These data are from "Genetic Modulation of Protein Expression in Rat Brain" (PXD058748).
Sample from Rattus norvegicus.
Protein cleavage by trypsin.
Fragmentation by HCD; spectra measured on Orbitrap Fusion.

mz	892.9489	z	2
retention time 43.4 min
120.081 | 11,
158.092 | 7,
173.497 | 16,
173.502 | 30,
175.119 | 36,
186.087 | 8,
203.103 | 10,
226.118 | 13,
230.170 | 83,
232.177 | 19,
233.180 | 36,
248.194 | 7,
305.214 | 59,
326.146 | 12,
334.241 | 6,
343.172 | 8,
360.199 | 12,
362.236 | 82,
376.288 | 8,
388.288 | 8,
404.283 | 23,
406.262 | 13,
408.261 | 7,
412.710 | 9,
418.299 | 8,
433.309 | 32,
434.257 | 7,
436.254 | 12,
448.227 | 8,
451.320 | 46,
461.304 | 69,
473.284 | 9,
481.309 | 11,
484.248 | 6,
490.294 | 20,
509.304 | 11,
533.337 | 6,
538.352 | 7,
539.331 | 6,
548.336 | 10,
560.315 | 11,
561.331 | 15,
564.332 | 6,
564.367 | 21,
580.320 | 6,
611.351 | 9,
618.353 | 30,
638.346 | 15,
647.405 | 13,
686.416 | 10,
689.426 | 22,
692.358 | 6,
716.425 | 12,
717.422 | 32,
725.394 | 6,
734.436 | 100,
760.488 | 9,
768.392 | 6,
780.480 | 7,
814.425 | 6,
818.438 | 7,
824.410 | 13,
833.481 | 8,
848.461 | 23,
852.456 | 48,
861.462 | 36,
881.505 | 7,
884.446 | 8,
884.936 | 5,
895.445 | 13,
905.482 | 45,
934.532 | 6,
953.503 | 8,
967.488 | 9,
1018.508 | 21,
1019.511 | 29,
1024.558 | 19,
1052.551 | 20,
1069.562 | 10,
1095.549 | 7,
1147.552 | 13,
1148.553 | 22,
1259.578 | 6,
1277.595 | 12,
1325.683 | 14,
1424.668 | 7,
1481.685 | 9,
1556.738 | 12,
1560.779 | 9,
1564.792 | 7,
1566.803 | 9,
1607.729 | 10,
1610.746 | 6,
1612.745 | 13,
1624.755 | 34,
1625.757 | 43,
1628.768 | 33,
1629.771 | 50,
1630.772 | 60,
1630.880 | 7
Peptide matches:
  (tmtpro)-GFEEGAAQMSLGQR - 0.99
Modified residues: a TMTpro tag on the N-terminus
Calculated mass: 1783.8848 Da
Error: -0.9 ppm
Bonds covered: 10 of 13
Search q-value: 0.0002
Source protein: Peptidyl-prolyl cis-trans isomerase FKBP1B (Fkbp1b, P97534)
Location: 59-72
Organism: Rattus norvegicus
Order not fixed by the main ion series: A7-M9, G12-Q13
Peak assignments:
120.081  F immonium
158.092  y1-NH3
175.119  y1
305.214  intact tag
334.241  a1
343.172  y3-NH3
360.199  y3
362.236  b1
473.284  y4
481.309  a2
509.304  b2
560.315  y5
638.346  b3
824.410  b5
895.445  b6
1018.508  y10
1147.552  y11
1259.578  y12-NH3